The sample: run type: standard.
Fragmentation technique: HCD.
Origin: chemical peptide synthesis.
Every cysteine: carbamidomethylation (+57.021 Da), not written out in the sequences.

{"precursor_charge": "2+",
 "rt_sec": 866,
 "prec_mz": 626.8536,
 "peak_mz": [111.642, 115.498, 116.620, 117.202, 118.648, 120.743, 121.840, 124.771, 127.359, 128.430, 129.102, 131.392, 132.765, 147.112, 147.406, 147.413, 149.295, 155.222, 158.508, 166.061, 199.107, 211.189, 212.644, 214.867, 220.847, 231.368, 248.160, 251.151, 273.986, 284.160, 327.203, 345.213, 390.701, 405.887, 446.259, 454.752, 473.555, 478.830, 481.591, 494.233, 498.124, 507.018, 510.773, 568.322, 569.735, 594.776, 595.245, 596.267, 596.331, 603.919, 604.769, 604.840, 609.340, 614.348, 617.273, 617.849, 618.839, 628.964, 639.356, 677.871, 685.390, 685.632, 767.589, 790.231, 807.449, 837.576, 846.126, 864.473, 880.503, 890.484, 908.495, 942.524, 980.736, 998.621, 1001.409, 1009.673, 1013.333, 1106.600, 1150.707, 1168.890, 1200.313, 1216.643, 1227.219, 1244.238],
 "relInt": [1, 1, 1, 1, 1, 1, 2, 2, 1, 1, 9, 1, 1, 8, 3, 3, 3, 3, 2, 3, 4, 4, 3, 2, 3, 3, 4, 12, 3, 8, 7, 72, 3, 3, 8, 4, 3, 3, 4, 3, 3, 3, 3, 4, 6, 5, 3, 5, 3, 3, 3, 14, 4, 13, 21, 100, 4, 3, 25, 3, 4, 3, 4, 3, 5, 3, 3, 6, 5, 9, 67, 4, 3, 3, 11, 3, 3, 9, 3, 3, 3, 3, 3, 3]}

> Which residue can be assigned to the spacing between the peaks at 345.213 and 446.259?
Observed difference: 101.046. Matching residue: threonine (T). Residue mass: 101.048.

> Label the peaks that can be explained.
147.11: y1 +K
248.16: y2 +T
345.21: y3 +P
446.26: y4 +T
614.35: y6 +PA
685.39: y7 +A
942.52: y10 +GTV
568.32: b6
639.36: b7 +A
807.45: b9 +PA
908.50: b10 +T
454.75: b10^2
1106.60: b12 +PT
129.10: y1-18
327.20: y3-18
890.48: b10-18
880.50: a10
617.85: parent-18^2
199.11: int TP

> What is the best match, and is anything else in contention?
  GPRGTVAPATPTK [firm]